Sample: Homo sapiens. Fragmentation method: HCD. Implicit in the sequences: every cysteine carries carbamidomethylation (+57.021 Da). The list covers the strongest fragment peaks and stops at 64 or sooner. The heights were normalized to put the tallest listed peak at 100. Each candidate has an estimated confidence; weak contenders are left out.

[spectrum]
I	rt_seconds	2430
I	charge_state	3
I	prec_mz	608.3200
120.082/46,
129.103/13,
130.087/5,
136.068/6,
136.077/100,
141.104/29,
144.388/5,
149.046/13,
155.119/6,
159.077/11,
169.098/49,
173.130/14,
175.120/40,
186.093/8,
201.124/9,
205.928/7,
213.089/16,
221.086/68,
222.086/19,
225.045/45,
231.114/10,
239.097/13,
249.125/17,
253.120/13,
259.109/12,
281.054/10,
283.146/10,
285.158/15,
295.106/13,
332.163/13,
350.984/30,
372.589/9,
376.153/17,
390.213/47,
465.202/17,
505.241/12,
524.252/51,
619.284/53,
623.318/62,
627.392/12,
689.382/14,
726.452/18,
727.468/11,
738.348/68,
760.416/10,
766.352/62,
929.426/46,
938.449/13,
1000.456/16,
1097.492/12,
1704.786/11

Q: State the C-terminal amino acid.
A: R, that is, arginine.

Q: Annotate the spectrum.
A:
- y(1), 175.120
- y(3), 390.213
- y(4), 505.241
- y(4)^2, 253.120
- y(5), 619.284
- y(6), 766.352
- y(7), 929.426
- y(7)^2, 465.202
- y(8), 1000.456
- y(9), 1097.492
- b(6), 627.392
- b(7), 726.452
- int. PA-CO, 141.104
- int. PA, 169.098
- int. TV-CO, 173.130
- int. TV, 201.124
- int. NAV, 285.158
- int. PAY, 332.163
- imm F, 120.082
- imm Y, 136.077

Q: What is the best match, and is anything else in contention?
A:
1) KNAVITVPAYFNDSQR 0.90

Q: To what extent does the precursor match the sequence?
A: The expected m/z is 608.3197, making the error +0.5 ppm.